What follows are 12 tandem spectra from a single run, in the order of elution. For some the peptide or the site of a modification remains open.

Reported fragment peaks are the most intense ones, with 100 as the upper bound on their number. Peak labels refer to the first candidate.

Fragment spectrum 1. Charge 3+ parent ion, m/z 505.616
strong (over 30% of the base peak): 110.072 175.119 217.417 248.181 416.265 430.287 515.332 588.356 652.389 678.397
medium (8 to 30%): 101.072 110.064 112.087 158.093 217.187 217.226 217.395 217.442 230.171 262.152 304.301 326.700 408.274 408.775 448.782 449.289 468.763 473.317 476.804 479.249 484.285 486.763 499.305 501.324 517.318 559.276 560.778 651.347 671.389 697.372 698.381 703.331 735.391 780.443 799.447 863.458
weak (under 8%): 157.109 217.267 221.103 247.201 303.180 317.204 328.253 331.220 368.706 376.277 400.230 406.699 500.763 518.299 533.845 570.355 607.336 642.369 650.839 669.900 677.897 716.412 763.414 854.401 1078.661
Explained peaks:
175.12 → y1
303.18 → y2
416.27 → y3
515.33 → y4
652.39 → y5
326.70 → y5 2+
780.44 → y6
331.22 → b1
430.29 → b2
517.32 → b3
588.36 → b4
735.39 → b5
863.46 → b6
500.76 → b7 2+
157.11 → y1-H2O
158.09 → y1-NH3
763.41 → y6-NH3
499.31 → b3-H2O
570.36 → b4-H2O
484.29 → prec-CH4SO 3+
101.07 → imm Q
110.07 → imm H
112.09 → imm R-NH3
230.17 → whole tag
Candidate sequences:
1) [TMT6plex]-TVSAM[Oxidation]QHVLQR | very high
Intensity explained: 49%
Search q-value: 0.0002

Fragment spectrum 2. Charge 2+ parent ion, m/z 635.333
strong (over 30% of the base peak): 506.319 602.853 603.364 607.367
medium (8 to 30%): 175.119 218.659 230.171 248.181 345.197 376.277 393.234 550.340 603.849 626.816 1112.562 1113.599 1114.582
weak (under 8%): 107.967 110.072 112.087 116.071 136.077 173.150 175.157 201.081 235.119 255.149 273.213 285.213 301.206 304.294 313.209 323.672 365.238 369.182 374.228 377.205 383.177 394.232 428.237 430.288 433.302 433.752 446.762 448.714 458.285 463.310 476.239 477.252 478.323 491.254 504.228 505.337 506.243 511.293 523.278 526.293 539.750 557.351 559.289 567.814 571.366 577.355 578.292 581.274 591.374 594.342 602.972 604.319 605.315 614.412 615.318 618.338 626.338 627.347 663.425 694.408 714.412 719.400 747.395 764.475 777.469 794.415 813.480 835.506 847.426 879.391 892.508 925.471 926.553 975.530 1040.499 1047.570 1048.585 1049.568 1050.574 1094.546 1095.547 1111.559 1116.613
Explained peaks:
175.12 → y1
523.28 → y4
794.42 → y7
925.47 → y8
345.20 → b1
476.24 → b2
747.40 → b5
491.25 → b7 2+
1095.55 → b8
506.24 → y4-NH3
719.40 → a5
626.34 → prec-H2O 2+
626.82 → prec-NH3 2+
110.07 → imm H
112.09 → imm R-NH3
230.17 → whole tag
Candidate sequences:
1) [TMT6plex]-DMTGLPHNR | high
Intensity explained: 16%
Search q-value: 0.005
Further peaks fit a co-eluting peptide: [TMT6plex]-DLVHSNK[TMT6plex], 2+, precursor 635.88. Ions: y1 376.28, b2 458.29, b3 557.35, y3 577.36, b4 694.41, y4 714.41, y5 813.48

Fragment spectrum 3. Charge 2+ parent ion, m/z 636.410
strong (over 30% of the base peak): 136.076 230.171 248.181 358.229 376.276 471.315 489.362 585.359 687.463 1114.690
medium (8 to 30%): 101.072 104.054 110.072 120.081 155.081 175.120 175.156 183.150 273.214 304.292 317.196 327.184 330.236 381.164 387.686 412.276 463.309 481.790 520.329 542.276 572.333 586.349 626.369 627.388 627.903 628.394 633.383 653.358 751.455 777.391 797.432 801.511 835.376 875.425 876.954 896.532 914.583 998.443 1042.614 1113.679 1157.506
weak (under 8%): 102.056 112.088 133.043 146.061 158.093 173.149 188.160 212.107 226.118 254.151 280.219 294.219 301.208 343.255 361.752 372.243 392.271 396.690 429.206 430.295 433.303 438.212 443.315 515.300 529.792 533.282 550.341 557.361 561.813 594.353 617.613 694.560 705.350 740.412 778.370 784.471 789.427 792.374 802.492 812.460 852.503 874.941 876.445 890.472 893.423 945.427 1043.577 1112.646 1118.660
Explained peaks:
376.28 → y1
489.36 → y2
687.46 → y4
801.51 → y5
914.58 → y6
358.23 → b1
471.32 → b2
585.36 → b3
896.53 → b6
784.47 → y5-NH3
330.24 → a1
443.32 → a2
557.36 → a3
627.90 → prec-NH3 2+
101.07 → imm Q
230.17 → whole tag
Candidate sequences:
1) [TMT6plex]-QLNPTLK[TMT6plex] | high
Intensity explained: 36%
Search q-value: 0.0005
Protein's organism: Rattus norvegicus

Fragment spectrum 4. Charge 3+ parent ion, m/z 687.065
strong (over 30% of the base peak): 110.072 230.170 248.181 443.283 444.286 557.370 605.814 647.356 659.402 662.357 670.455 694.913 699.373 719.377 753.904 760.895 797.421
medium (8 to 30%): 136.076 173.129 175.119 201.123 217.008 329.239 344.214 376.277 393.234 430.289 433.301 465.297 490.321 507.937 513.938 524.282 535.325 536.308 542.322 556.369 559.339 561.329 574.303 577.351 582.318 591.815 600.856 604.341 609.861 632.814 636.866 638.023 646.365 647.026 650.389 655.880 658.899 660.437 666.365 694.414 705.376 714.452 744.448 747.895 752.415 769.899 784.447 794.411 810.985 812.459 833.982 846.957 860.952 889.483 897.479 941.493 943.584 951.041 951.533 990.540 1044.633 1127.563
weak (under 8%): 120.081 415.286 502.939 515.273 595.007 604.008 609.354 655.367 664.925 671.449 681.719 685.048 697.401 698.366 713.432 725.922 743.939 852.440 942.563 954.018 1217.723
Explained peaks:
175.12 → y1
666.37 → y6
794.41 → y7
990.54 → y9
784.45 → y12 2+
833.98 → y13 2+
393.23 → b1
655.37 → b3
535.33 → b5 2+
725.92 → b9 2+
810.99 → b11 2+
136.08 → imm Y
230.17 → whole tag
Candidate sequences:
1) [TMT6plex]-YVYGK[TMT6plex]PVQGVAYTR | high
Intensity explained: 11%
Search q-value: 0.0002

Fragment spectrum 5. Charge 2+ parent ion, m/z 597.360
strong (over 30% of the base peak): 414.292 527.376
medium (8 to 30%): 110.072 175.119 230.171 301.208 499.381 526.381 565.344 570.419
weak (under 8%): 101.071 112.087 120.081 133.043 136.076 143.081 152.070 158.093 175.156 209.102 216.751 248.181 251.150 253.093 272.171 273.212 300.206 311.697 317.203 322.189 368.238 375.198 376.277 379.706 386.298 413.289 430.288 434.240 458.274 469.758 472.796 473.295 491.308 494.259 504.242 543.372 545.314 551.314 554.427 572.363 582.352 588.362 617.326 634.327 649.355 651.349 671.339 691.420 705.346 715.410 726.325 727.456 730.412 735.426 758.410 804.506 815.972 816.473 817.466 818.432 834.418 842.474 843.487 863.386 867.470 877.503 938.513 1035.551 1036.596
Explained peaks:
175.12 → y1
651.35 → y5
317.20 → b1
430.29 → b2
543.37 → b3
158.09 → y1-NH3
634.33 → y5-NH3
112.09 → imm R-NH3
120.08 → imm F
230.17 → whole tag
Candidate sequences:
1) [TMT6plex]-SLLESFLR | moderate
2) [TMT6plex]-LSIYEALR | very low
More than one sequence is compatible with the scan.

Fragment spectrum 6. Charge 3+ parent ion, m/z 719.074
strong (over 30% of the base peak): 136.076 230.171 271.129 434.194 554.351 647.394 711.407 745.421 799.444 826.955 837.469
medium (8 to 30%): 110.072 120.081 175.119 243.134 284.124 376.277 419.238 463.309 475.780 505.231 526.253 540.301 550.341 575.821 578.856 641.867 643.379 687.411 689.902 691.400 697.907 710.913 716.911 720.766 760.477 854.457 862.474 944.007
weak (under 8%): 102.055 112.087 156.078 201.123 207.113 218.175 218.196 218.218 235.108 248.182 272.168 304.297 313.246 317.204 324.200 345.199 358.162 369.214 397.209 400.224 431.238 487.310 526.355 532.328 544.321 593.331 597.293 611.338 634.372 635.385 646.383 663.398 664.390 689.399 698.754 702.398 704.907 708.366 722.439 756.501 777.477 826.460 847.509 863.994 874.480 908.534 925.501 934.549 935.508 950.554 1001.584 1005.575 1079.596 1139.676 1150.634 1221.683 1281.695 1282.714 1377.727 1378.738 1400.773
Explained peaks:
376.28 → y1
463.31 → y2
550.34 → y3
647.39 → y4
324.20 → y4 2+
760.48 → y5
847.51 → y6
934.55 → y7
1005.58 → y8
554.35 → b4
722.44 → b6
837.47 → b7
950.55 → b8
1079.60 → b9
1150.63 → b10
532.33 → y3-H2O
1377.73 → b13-H2O
526.36 → a4
284.12 → internal PAD
358.16 → internal DLE
397.21 → internal IPAD
526.25 → internal PADLE
597.29 → internal PADLEA
102.06 → imm E
230.17 → whole tag
1378.74 → b13-H2O M+1
Candidate sequences:
1) [TMT6plex]-GGPIPADLEAASSLPSSK[TMT6plex] | very high
Intensity explained: 35%
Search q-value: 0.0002
Protein's organism: Rattus norvegicus

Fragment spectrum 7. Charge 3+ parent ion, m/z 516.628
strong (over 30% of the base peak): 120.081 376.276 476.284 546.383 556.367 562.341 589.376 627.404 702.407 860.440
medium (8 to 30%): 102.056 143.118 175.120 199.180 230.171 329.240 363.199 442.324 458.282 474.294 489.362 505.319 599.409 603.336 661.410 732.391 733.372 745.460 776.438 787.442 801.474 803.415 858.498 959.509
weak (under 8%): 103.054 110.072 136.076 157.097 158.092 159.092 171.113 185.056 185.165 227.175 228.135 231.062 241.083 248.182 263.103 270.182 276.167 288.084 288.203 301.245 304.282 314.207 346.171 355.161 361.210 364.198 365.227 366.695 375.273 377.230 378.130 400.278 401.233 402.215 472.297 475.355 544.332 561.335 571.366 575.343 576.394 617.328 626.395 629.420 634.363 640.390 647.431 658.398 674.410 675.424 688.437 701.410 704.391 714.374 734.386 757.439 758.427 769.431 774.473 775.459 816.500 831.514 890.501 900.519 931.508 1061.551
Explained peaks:
175.12 → y1
276.17 → y2
363.20 → y3
476.28 → y4
589.38 → y5
688.44 → y6
745.46 → y7
816.50 → y8
361.21 → b1
474.29 → b2
603.34 → b3
732.39 → b4
803.42 → b5
860.44 → b6
959.51 → b7
158.09 → y1-NH3
346.17 → y3-NH3
714.37 → b4-H2O
575.34 → a3
704.39 → a4
931.51 → a7
228.14 → internal AGV
270.18 → internal GVI
314.21 → internal IIS
102.06 → imm E
230.17 → whole tag
Candidate sequences:
1) [TMT6plex]-MIEEAGVIISTR | very high
Intensity explained: 32%
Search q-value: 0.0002
Protein's organism: Rattus norvegicus
Further peaks fit a co-eluting peptide: [TMT6plex]-VINAFDDGLK[TMT6plex], 3+, precursor 517.31. Ions: y1 376.28, b2 442.32, y2 489.36, y3 546.38, b3 556.37, b4 627.40, y4 661.41, b5 774.47, y5 776.44, b8 1061.55

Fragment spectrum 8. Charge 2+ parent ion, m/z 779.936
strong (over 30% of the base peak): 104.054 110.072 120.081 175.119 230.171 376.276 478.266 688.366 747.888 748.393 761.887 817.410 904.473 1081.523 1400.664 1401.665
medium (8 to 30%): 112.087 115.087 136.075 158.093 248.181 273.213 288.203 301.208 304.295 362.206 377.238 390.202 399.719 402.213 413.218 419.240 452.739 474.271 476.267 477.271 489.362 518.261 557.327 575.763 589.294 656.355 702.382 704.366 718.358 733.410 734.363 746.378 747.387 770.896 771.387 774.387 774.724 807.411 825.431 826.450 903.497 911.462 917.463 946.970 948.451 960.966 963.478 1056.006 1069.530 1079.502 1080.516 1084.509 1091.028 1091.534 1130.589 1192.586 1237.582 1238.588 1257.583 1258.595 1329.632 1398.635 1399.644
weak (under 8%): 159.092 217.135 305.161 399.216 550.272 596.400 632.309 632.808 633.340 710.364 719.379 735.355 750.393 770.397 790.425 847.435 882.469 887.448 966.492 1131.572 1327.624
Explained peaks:
175.12 → y1
656.36 → y5
826.45 → y7
1069.53 → y9
377.24 → b1
733.41 → b4
790.43 → b5
903.50 → b6
158.09 → y1-NH3
112.09 → imm R-NH3
120.08 → imm F
159.09 → imm W
230.17 → whole tag
Candidate sequences:
1) [TMT6plex]-FLQDGLPPTWR | high
Intensity explained: 19%
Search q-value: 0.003
Protein's organism: Rattus norvegicus
Further peaks fit a co-eluting peptide: [TMT6plex]-C[Carbamidomethyl]QALDMMISRPPGFSPFR, 3+, precursor 780.40. Ions: y3 419.24, b2 518.26, b3 589.29, b4 702.38, y6 710.36, y7 807.41, b5 817.41, b6 948.45

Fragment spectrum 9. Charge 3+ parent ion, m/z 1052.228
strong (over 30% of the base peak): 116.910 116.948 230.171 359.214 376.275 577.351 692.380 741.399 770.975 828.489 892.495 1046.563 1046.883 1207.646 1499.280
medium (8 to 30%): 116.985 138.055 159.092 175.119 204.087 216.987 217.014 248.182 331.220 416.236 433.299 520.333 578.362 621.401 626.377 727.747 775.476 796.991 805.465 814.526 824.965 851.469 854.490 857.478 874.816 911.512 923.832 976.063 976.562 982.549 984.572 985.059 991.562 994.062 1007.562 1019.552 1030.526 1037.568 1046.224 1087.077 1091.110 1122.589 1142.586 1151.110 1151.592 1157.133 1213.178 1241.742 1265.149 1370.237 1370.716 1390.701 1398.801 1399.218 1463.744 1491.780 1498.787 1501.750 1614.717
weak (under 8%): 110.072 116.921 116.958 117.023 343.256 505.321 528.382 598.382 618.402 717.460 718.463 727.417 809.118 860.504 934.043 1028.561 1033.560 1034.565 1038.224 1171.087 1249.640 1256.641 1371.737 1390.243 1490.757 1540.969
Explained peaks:
376.28 → y1
505.32 → y2
618.40 → y3
717.46 → y4
814.53 → y5
621.40 → y9 2+
1540.97 → y11
770.98 → y11 2+
828.49 → y12 2+
1087.08 → y16 2+
1122.59 → y17 2+
1151.11 → y18 2+
1207.65 → y19 2+
1265.15 → y20 2+
1370.24 → y22 2+
359.21 → b1
416.24 → b2
626.38 → b4
741.40 → b5
854.49 → b6
911.51 → b7
982.55 → b8
1142.59 → b9
1614.72 → b13
1171.09 → b19 2+
1256.64 → y20-NH3 2+
1390.24 → y23-NH3 2+
331.22 → a1
598.38 → a4
1046.22 → prec-H2O 3+
1046.56 → prec-NH3 3+
159.09 → imm W
230.17 → whole tag
Candidate sequences:
1) [TMT6plex]-EGPIDLGAC[Carbamidomethyl]NQDDWITAVRPVIEK[TMT6plex] | very high
Intensity explained: 47%
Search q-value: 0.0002
Protein's organism: Rattus norvegicus

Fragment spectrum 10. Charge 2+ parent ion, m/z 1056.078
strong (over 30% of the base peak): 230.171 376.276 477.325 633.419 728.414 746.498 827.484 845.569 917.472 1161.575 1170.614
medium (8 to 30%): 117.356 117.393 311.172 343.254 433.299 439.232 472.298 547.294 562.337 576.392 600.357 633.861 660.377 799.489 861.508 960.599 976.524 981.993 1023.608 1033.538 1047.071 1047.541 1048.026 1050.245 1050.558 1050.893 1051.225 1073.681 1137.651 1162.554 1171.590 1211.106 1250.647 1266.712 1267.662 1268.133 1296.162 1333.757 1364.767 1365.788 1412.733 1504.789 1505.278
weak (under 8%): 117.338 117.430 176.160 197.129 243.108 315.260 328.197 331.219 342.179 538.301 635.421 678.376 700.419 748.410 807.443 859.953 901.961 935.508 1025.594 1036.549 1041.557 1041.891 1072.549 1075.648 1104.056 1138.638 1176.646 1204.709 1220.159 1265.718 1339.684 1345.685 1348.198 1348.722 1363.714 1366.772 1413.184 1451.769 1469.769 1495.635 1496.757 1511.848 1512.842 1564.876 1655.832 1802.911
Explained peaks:
376.28 → y1
433.30 → y2
562.34 → y3
748.41 → y4
861.51 → y5
976.52 → y6
538.30 → y7 2+
1176.65 → y8
1451.77 → y10
1564.88 → y11
331.22 → b1
547.29 → b3
660.38 → b4
807.44 → b5
935.51 → b6
1036.55 → b7
1250.65 → b9
1363.71 → b10
1047.07 → prec-H2O 2+
1047.54 → prec-NH3 2+
230.17 → whole tag
Candidate sequences:
1) [TMT6plex]-TTDIFQTVDLWEGK[TMT6plex] | very high
Intensity explained: 19%
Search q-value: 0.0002

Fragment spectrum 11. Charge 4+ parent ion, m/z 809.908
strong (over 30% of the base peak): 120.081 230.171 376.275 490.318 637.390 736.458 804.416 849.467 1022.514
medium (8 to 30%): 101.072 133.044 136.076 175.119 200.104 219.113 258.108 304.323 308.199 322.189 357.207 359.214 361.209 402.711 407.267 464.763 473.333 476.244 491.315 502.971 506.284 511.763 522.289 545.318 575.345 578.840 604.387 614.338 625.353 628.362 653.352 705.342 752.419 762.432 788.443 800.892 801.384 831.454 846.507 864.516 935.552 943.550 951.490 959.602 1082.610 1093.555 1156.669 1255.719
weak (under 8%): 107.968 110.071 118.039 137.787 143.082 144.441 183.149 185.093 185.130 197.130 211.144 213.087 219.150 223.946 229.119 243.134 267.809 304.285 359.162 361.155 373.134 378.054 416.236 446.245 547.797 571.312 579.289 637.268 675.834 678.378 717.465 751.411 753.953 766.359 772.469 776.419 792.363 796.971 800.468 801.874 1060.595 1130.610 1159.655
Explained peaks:
376.28 → y1
490.32 → y2
637.39 → y3
736.46 → y4
864.52 → y5
935.55 → y6
1082.61 → y7
446.25 → b2
545.32 → b3
705.34 → b4
804.42 → b5
951.49 → b6
1022.51 → b7
1093.56 → b8
776.42 → a5
373.13 → internal QED
101.07 → imm Q
120.08 → imm F
133.04 → imm C(cam)
230.17 → whole tag
Candidate sequences:
1) [TMT6plex]-TDVC[Carbamidomethyl]VFAAQEDLETM[Oxidation]QAFAQVFNK[TMT6plex] | very high
Intensity explained: 44%
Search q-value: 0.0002
Protein's organism: Rattus norvegicus

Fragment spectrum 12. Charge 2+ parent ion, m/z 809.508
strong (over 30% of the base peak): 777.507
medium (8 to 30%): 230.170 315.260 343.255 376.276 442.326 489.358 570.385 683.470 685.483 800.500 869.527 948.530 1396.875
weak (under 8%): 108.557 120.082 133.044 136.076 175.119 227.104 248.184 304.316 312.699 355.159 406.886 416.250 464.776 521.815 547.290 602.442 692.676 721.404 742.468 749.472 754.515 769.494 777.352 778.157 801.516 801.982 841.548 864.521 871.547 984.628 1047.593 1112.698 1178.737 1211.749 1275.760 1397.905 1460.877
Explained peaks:
376.28 → y1
489.36 → y2
602.44 → y3
749.47 → y4
864.52 → y5
1275.76 → y9
343.26 → b1
442.33 → b2
570.39 → b3
683.47 → b4
754.52 → b5
869.53 → b6
685.48 → y4-CH4SO
871.55 → y6-CH4SO
984.63 → y7-CH4SO
1112.70 → y8-CH4SO
1178.74 → b9-CH4SO
315.26 → a1
777.51 → prec-CH4SO 2+
800.50 → prec-H2O 2+
230.17 → whole tag
Candidate sequences:
1) [TMT6plex]-LVQLADM[Oxidation]LLK[TMT6plex] | very high
Intensity explained: 69%
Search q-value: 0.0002
Protein's organism: Rattus norvegicus

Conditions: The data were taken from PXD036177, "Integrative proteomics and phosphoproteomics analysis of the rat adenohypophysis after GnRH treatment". The material is from Rattus norvegicus. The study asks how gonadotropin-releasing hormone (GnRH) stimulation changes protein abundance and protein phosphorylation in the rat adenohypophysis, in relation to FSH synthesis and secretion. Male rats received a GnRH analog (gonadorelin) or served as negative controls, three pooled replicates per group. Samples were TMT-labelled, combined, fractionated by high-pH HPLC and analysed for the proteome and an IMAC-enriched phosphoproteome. Conditions of this sample: material: adenohypophysis; multiplexed conditions: negative control and GnRH (gonadorelin) treated. The digesting enzyme was trypsin. Recorded with HCD fragmentation (instrument: Q Exactive HF).